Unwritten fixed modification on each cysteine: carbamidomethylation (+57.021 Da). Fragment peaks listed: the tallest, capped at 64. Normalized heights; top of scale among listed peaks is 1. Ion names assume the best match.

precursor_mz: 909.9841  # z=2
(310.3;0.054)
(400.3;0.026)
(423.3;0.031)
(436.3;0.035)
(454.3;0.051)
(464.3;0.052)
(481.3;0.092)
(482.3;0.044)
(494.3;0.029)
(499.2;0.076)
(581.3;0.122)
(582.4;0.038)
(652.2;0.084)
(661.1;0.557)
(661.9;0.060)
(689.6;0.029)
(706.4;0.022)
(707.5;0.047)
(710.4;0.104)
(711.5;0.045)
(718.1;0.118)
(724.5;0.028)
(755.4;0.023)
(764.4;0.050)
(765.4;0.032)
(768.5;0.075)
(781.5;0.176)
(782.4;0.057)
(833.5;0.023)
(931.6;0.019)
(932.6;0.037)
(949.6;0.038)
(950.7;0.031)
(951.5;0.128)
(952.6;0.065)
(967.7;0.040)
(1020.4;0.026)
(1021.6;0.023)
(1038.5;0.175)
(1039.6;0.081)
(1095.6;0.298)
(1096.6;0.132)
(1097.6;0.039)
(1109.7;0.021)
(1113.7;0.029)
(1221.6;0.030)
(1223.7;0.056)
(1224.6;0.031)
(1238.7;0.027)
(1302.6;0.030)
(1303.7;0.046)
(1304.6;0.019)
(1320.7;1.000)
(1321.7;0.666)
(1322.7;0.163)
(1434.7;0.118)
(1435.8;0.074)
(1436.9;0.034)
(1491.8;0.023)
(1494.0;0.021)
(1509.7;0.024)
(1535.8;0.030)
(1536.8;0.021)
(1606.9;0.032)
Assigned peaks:
y2+ 310.3
y3+ 423.3
b5-H2O+ 481.3
y4+ 494.3
b5+ 499.2
y5+ 581.3
y5+ isotope 582.4
y13++ 661.1
b7-H2O+ 706.4
b7-NH3+ 707.5
y6+ 710.4
y6+ isotope 711.5
y14++ 718.1
b7+ 724.5
y15++ 768.5
y7+ or b8+ 781.5
b10-H2O+ 949.6
y9+ 951.5
y9+ isotope 952.6
b10+ 967.7
y10+ or b11+ 1038.5
y11+ 1095.6
y11+ isotope 1096.6
b12+ 1109.7
b13-NH3+ 1221.6
y12+ 1223.7
y12+ isotope 1224.6
b13+ 1238.7
y13-H2O+ 1302.6
y13-NH3+ 1303.7
y13-NH3+ isotope 1304.6
y13+ 1320.7
y13+ isotope 1321.7
y14+ 1434.7
y14+ isotope 1435.8
b16-H2O+ 1491.8
b16+ 1509.7
y15+ 1535.8
y15+ isotope 1536.8
y16+ 1606.9
Leading candidate: LVATNPQGSVAAESAIYK (99%)
Monoisotopic mass: 1817.9523 Da
Precursor mass error: +0.7 ppm
Explained intensity: 82%
Backbone bonds with an ion: 13 of 17
Protein's organism: Bdellovibrio bacteriovorus
Stretches of unproven order: L1-V2, G8-S9, Y17-K18

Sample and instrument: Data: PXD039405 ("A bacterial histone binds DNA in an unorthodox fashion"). Sample conditions: organism: Bdellovibrio bacteriovorus; material: cells; extract: sucrose gradient top fraction (soluble cytosolic proteins); method: LTQ Orbitrap Velos, CID, 120 min stepped gradient. The enzyme used for digestion was trypsin. The data were collected using CID fragmentation. Fragment m/z values are accurate only to about 0.5.